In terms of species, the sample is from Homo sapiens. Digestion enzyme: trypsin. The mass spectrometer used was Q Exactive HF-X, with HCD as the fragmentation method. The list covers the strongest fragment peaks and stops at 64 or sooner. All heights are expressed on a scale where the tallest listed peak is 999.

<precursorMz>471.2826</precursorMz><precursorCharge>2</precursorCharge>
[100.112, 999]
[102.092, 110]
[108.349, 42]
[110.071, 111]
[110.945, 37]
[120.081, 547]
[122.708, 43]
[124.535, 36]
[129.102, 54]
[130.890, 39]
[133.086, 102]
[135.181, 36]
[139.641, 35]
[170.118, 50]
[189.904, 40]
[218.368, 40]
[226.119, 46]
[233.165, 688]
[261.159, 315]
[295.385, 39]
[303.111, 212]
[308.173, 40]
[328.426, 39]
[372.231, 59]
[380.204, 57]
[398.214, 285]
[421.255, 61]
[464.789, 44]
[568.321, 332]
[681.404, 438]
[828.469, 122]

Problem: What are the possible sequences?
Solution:
#1 LFLGIHGGK, probability 99%

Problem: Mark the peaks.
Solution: y4 (398.214), y6 (568.321), y8 (828.469), b2 (261.159), b6 (681.404), y1-H2O (129.102), y4-H2O (380.204), a2 (233.165), int(GIH) (308.173), int(LGIH) (421.255), imm H (110.071), imm F (120.081)

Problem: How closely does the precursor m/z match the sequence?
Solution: We calculate m/z 471.2820, so the error is +1.3 ppm.

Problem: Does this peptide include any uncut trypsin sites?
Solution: None were missed.

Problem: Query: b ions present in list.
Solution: b2 and b6.